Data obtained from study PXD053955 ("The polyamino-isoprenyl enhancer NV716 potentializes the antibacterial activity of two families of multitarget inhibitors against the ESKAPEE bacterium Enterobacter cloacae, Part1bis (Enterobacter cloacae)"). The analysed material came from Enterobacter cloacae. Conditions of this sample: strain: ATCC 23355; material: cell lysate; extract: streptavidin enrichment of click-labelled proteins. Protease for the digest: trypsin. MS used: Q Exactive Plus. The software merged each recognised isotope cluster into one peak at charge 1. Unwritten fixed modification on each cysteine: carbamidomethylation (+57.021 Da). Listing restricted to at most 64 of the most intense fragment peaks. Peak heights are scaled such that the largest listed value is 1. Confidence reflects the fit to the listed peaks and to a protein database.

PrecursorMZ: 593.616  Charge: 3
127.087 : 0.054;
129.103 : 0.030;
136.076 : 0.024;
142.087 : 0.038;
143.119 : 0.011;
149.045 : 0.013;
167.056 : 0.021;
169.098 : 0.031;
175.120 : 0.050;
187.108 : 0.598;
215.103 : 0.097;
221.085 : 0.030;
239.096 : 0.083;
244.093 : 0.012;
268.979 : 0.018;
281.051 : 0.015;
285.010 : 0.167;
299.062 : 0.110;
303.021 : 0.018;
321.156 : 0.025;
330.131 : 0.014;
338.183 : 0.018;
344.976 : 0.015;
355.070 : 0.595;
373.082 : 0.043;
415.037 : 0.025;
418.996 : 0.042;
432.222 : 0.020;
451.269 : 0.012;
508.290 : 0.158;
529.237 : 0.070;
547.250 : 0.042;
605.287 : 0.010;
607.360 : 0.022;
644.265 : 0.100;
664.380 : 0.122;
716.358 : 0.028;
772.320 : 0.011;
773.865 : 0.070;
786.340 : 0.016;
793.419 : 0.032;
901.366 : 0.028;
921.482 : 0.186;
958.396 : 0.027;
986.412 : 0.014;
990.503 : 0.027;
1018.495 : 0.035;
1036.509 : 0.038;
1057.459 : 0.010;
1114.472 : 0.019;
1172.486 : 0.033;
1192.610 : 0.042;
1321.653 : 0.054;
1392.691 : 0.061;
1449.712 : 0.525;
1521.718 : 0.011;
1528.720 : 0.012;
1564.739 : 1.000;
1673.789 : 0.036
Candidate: DVDGAERN[Deamidated]GAEGVGLYR, probability 0.95
Molecular formula: C73H115N23O29 | Monoisotopic mass: 1777.8231 Da | Matched intensity: 65% | Bonds covered: 14 of 16 | Measured neutral mass: 1777.826 Da | Order taken from the database: D1-V2, G9-A10
Marked peaks: 1564.739 [y15] | 187.108 [a2] | 1449.712 [y14] | 921.482 [y9] | 508.290 [y4] | 664.380 [y6] | 215.103 [b2] | 773.865 [y15-H2O++] | 1392.691 [y13] | 1321.653 [y12] | 175.120 [y1] | 1192.610 [y11] | 1036.509 [y10] | 1018.495 [y10-H2O] | 1172.486 [b12] | 793.419 [y7] | 716.358 [y14-H2O++] | 321.156 [y2-NH3] | 136.076 [Imm-Y] | 607.360 [y5] | 338.183 [y2] | 330.131 [b3] | 986.412 [b10] | 244.093 [int. DGA] | 451.269 [y3]